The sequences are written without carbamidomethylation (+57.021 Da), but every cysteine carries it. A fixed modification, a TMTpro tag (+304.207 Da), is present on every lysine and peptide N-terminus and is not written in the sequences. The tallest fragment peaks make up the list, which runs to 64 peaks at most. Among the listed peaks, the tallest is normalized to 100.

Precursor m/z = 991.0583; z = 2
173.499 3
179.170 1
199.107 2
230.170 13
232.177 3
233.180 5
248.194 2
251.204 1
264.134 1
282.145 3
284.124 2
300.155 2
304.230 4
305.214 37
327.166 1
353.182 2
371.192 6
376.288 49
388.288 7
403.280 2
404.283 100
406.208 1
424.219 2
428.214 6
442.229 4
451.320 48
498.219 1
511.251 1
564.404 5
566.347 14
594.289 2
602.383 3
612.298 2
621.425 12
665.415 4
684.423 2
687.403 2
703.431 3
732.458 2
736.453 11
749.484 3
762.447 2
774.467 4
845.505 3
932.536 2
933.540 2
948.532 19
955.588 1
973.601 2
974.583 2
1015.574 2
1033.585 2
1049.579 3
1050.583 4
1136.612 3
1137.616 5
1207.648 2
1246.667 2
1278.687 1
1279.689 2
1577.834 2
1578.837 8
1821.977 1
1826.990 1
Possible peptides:
1. VPTTAASTPDAVDK - high, 99%
Mods: only the fixed ones | Error: -0.2 ppm | Cleavages seen: 11 of 13 | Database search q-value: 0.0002 | Source protein: Isoform APP695 of Amyloid-beta precursor protein (App, P08592-2) | Protein positions: 289-302 | Taxon: Rattus norvegicus
Interpreted peaks:
199.11  PT internal
282.15  PTT-H2O internal
284.12  PDA internal
300.16  PTT internal
305.21  cleaved tag
371.19  PTTA internal
376.29  a1+
404.28  b1+
442.23  PTTAA internal
451.32  y1+
498.22  PDAVD internal
566.35  y2+
602.38  b3+
665.42  y3+
703.43  b4+
736.45  y4+
774.47  b5+
845.51  b6+
932.54  b7+
933.54  b7+ iso1
948.53  y6+
1015.57  b8-H2O+
1033.59  b8+
1049.58  y7+
1136.61  y8+
1207.65  y9+
1278.69  y10+
1279.69  y10+ iso1
1577.83  y13+

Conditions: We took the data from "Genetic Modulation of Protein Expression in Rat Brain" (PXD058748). Origin (species): Rattus norvegicus. The digestion used trypsin. The instrument in this experiment was Orbitrap Fusion; ions were fragmented by HCD.